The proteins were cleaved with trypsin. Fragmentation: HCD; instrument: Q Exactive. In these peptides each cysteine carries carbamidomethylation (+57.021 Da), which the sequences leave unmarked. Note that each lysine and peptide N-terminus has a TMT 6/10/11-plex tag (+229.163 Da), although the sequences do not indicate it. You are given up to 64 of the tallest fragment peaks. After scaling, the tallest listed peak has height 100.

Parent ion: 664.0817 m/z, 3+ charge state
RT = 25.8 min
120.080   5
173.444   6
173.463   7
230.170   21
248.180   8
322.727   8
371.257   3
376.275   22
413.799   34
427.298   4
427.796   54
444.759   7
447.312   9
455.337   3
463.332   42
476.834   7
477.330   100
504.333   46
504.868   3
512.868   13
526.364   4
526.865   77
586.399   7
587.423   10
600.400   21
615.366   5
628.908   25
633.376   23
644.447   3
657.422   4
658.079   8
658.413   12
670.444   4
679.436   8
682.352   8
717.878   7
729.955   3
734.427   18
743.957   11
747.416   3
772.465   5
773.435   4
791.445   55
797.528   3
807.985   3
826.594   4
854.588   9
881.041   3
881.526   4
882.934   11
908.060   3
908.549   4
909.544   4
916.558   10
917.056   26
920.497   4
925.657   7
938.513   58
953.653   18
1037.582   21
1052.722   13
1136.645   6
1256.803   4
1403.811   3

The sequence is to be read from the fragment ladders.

The neutral mass calculated from the precursor m/z 664.0817 and charge 3+ is 1989.223 Da.

The y ladder begins at 19.018 (water plus a proton) and is read from the C-terminus:
y1 376.275: +357.257 = K(+229.16)
y2 447.312: +71.037 = A
y3 504.333: +57.021 = G
y4 633.376: +129.043 = E
y5 734.427: +101.051 = T
y6 791.445: +57.018 = G
y7 938.513: +147.068 = F
y8 1037.582: +99.069 = V
y9 1136.645: +99.063 = V
y? 1403.811: +267.166 = an unread stretch
Going from the last y ion to the whole peptide (MH+): 586.42 = K(+229.16) with the terminal +229.16

b series, N-terminal end first, starting from the mass of a proton (1.007):
b1 587.423: +586.416 = K(+229.16) with the terminal +229.16
b2 644.447: +57.024 = G
b4 854.588: +210.141 = possibly L/I + P (order not shown)
b5 953.653: +99.065 = V
b6 1052.722: +99.069 = V
b8 1256.803: +204.081 = possibly F + G (order not shown)

From these steps alone: KG<210.141>VVFGTEGAK.

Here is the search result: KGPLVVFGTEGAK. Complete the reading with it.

210.141 = PL (calculated 210.137)
Whole peptide: calculated 1989.223 Da, measured 1989.223.

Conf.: 99%
Assignments: 120.080: Imm-F | 230.170: whole tag | 322.727: b2++ | 371.257: b3++ | 376.275: y1 | 427.796: b4++ | 447.312: y2 | 477.330: b5++ | 504.333: y3 | 526.865: b6++ | 587.423: b1 | 600.400: b7++ | 615.366: y4-H2O | 628.908: b8++ | 633.376: y4 | 644.447: b2 | 658.079: p-H2O+++ | 658.413: p-NH3+++ | 679.436: b9++ | 734.427: y5 | 743.957: b10++ | 772.465: b11++ | 773.435: y6-H2O | 791.445: y6 | 807.985: b12++ | 826.594: a4 | 854.588: b4 | 920.497: y7-H2O | 925.657: a5 | 938.513: y7 | 953.653: b5 | 1037.582: y8 | 1052.722: b6 | 1136.645: y9 | 1256.803: b8 | 1403.811: y12